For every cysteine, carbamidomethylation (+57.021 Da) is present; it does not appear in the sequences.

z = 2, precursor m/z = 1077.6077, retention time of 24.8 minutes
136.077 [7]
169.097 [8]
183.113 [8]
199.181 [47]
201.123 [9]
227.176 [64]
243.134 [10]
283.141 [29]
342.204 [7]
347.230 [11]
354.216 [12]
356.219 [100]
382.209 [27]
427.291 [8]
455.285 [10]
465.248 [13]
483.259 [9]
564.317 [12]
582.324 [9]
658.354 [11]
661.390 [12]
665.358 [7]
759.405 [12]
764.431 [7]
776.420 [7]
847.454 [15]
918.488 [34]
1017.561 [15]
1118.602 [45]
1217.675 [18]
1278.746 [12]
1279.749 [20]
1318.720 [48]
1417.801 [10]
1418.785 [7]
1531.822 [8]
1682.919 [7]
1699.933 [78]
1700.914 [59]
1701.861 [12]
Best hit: IIEVPANVTVTVAADNTVTVK
Conf.: 99%
Chemical formula: C95H164N24O32; Error: +3.0 ppm; Intensity explained: 77%; Bond coverage: 14 of 20; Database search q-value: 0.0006
What each peak is:
m/z 356.219: b3
m/z 1699.933: y17
m/z 227.176: b2
m/z 1318.720: y13
m/z 199.181: a2
m/z 1118.602: y11
m/z 918.488: y9
m/z 283.141: internal-PAN
m/z 382.209: internal-VPAN
m/z 1217.675: y12
m/z 847.454: y8
m/z 1017.561: y10
m/z 661.390: y6
m/z 347.230: y3
m/z 1417.801: y14
m/z 455.285: b4
m/z 243.134: internal-IE
m/z 582.324: internal-PANVTV
m/z 483.259: internal-PANVT
m/z 201.123: internal-VT
m/z 183.113: internal-VT-H2O
m/z 427.291: a4
m/z 1531.822: y15
m/z 169.097: internal-PA
m/z 342.204: internal-IEV
m/z 776.420: y7
m/z 1682.919: y17-NH3

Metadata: Digestion enzyme: trypsin. Spectra were acquired by HCD fragmentation; the instrument was Q Exactive HF.